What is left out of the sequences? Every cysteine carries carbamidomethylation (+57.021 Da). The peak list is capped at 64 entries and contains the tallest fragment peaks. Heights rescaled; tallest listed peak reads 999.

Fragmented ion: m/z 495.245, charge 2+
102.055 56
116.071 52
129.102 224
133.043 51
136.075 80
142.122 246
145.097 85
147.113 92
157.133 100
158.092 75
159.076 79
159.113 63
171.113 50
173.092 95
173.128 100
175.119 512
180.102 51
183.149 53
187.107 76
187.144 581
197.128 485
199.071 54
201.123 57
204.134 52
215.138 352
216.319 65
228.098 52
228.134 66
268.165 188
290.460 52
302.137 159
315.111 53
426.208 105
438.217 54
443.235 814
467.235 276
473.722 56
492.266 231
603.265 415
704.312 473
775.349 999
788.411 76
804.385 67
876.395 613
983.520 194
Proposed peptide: LTATCPGNR
Posterior probability: 50%
Other possibilities: ITATCPGNR [50%]
Ion assignments for the first candidate:
102.055 56 ?
116.071 52 ?
129.102 224 ?
133.043 51 Imm-C(cam)
136.075 80 ?
142.122 246 ?
145.097 85 int TA-CO
147.113 92 ?
157.133 100 ?
158.092 75 y1-NH3
159.076 79 ?
159.113 63 ?
171.113 50 ?
173.092 95 int TA
173.128 100 ?
175.119 512 y1
180.102 51 ?
183.149 53 ?
187.107 76 ?
187.144 581 a2
197.128 485 b2-H2O
199.071 54 ?
201.123 57 ?
204.134 52 ?
215.138 352 b2
216.319 65 ?
228.098 52 ?
228.134 66 ?
268.165 188 b3-H2O
290.460 52 ?
302.137 159 y5(2+)
315.111 53 int CPG
426.208 105 y4-NH3
438.217 54 ?
443.235 814 y4
467.235 276 ?
473.722 56 ?
492.266 231 ?
603.265 415 y5
704.312 473 y6
775.349 999 y7
788.411 76 ?
804.385 67 ?
876.395 613 y8
983.520 194 ?

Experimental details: The peptides come from proteins digested with trypsin. The mass spectrometer was Q Exactive HF.